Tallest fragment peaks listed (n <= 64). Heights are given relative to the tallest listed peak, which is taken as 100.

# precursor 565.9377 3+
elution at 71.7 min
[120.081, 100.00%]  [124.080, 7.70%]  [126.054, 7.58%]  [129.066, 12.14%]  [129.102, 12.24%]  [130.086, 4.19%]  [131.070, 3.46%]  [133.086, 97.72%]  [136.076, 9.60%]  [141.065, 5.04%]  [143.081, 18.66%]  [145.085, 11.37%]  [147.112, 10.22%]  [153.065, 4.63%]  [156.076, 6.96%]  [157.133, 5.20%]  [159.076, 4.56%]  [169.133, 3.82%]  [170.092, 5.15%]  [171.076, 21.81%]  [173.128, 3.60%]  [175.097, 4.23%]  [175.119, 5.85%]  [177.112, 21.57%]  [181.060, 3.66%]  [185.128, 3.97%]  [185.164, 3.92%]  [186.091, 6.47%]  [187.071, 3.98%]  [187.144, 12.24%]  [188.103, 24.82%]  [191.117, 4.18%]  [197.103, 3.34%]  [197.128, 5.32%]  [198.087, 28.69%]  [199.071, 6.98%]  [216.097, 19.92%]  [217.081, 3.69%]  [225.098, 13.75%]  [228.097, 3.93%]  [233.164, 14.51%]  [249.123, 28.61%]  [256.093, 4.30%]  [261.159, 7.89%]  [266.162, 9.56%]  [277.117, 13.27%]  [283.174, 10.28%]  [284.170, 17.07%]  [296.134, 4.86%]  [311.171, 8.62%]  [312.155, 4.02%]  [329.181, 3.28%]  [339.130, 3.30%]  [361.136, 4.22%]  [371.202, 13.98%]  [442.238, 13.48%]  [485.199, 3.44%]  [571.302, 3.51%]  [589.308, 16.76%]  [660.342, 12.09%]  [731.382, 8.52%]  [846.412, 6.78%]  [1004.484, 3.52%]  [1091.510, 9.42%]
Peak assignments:
| m/z | ion |
|---|---|
| 120.081 | immonium F |
| 198.087 | b2-H2O |
| 249.123 | FE-CO internal |
| 188.103 | a2 |
| 216.097 | b2 |
| 143.081 | AA internal |
| 284.170 | y2 |
| 589.308 | y5 |
| 233.164 | IF-CO internal |
| 371.202 | y3 |
| 225.098 | SH internal |
| 442.238 | y4 |
| 277.117 | FE internal |
| 129.102 | y1-H2O |
| 660.342 | y6 |
| 147.112 | y1 |
| 266.162 | y2-H2O |
| 1091.510 | y11 |
| 311.171 | b3-H2O |
| 731.382 | y7 |
| 261.159 | IF internal |
| 199.071 | b2-NH3 |
| 846.412 | y8 |
| 141.065 | GT-H2O internal |
| 296.134 | ASH internal |
| 159.076 | GT internal |
| 361.136 | SGTD internal |
| 130.086 | y1-NH3 |
| 312.155 | b3-NH3 |
| 187.071 | DA internal |
| 217.081 | ES internal |
| 1004.484 | y10 |
| 571.302 | y5-H2O |
| 197.103 | SH-CO internal |
| 329.181 | b3 |
Suggested sequence: NTIFESGTDAAFASHK (confidence 99%)
Formula: C74H110N20O26
Explained intensity: 61%
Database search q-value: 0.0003
Order not shown by the fragments: N1-T2, F4-E5, G7-T8

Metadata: Cleavage enzyme: trypsin. Method used for fragmentation: HCD.